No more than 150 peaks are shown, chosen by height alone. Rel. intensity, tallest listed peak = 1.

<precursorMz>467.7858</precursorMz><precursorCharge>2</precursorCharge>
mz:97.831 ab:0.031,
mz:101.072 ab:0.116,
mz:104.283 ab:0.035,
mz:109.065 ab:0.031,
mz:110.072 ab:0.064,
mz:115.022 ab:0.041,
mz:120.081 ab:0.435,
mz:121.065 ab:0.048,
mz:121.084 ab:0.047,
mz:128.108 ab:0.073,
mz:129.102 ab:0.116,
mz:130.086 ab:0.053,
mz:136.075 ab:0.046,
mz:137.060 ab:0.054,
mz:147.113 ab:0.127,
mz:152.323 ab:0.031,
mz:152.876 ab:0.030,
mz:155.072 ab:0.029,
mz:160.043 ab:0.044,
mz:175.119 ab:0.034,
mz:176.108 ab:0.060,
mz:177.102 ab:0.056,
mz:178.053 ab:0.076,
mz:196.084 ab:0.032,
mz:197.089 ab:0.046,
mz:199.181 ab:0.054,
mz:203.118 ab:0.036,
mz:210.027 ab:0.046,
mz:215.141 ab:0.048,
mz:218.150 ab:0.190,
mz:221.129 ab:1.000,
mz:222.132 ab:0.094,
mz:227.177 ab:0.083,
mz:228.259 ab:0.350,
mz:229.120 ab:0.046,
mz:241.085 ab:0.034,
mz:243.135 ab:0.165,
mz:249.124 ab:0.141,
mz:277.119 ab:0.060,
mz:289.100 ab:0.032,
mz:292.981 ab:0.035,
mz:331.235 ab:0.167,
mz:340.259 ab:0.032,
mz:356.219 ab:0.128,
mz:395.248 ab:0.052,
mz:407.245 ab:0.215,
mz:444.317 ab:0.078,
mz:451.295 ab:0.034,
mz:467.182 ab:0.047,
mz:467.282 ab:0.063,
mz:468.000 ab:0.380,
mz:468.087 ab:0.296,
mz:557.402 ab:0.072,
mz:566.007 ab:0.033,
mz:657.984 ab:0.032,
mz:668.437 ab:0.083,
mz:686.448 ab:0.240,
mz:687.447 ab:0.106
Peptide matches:
1. TFELILAK 0.99
Mods: none | Cleavages seen: 6 of 7 | Protein match: Prostaglandin E synthase 3 (LOC112453003, A0A6J1PI61) | Position in protein: 78-85 | Observed mass: 933.557 Da | Order not fixed by the main ion series: T1-F2
Ion assignments: 147.113 -> y1, 218.150 -> y2, 331.235 -> y3, 444.317 -> y4, 557.402 -> y5, 686.448 -> y6, 249.124 -> b2, 129.102 -> y1-18, 130.086 -> y1-17, 668.437 -> y6-18, 221.129 -> a2, 199.181 -> int LI-28, 215.141 -> int EL-28, 227.177 -> int LI, 243.135 -> int EL, 277.119 -> int FE, 340.259 -> int LIL, 356.219 -> int ELI, 120.081 -> immonium F, 121.084 -> immonium F iso1, 222.132 -> a2 iso1, 687.447 -> y6 iso1

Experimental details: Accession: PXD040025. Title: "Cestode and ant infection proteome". The sample is from Temnothorax nylanderi. Digestion of the proteins employed trypsin. MS instrument: Q Exactive HF | fragmentation: HCD.